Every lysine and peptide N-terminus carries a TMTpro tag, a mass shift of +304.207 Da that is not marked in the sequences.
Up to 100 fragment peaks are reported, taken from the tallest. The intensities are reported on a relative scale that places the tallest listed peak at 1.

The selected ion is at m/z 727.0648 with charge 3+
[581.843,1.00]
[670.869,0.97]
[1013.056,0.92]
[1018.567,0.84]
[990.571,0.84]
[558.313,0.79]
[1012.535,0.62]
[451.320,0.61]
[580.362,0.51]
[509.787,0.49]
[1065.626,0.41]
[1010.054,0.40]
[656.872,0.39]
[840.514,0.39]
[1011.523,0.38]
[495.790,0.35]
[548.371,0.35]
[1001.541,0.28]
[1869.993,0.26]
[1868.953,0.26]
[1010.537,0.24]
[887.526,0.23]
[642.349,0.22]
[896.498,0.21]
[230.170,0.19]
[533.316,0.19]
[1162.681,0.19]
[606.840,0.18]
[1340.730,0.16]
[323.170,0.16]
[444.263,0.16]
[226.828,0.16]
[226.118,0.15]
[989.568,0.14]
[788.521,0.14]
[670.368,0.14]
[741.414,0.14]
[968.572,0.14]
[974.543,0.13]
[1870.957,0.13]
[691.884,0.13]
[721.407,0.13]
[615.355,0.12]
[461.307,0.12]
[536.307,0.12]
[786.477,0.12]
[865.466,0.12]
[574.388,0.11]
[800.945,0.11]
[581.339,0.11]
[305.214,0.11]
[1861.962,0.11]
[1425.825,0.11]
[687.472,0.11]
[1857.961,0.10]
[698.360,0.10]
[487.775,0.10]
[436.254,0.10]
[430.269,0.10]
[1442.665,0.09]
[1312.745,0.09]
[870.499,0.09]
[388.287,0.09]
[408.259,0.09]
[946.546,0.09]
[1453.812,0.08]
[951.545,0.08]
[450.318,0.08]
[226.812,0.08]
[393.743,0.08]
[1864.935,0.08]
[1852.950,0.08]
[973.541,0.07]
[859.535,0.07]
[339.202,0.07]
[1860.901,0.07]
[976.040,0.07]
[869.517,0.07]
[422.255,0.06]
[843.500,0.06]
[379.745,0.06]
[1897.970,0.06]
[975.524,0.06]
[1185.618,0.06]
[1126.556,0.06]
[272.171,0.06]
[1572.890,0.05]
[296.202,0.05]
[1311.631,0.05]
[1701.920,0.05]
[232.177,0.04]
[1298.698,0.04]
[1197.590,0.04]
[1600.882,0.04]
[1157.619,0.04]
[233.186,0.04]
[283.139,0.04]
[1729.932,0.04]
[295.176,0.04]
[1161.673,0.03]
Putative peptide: KMNADDVVFTFQR (90%)
Explained intensity: 9% | Bonds covered: 9 of 12 | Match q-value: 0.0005 | Neutral mass: 2178.173 Da | Order taken from the database: F9-T10, F11-R13
Peak labels: 305.214 tag ion, 642.349 b6^2, 691.884 b7^2, 698.360 y5, 741.414 b8^2, 865.466 b10^2, 896.498 y7, 1011.523 y8, 1126.556 y9, 1197.590 y10, 1311.631 y11, 1442.665 y12, 1729.932 b10
Apparently also in the isolation window: RVPETMPPQLFEK [z=3] - 451.320 y1, 580.362 y2, 786.477 b4, 840.514 y4, 887.526 b5, 968.572 y5, 1018.567 b6, 1065.626 y6, 1162.681 y7, 1340.730 b9, 1453.812 b10, 1600.882 b11

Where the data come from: The digesting enzyme was trypsin. Acquisition instrument: Orbitrap Fusion Lumos.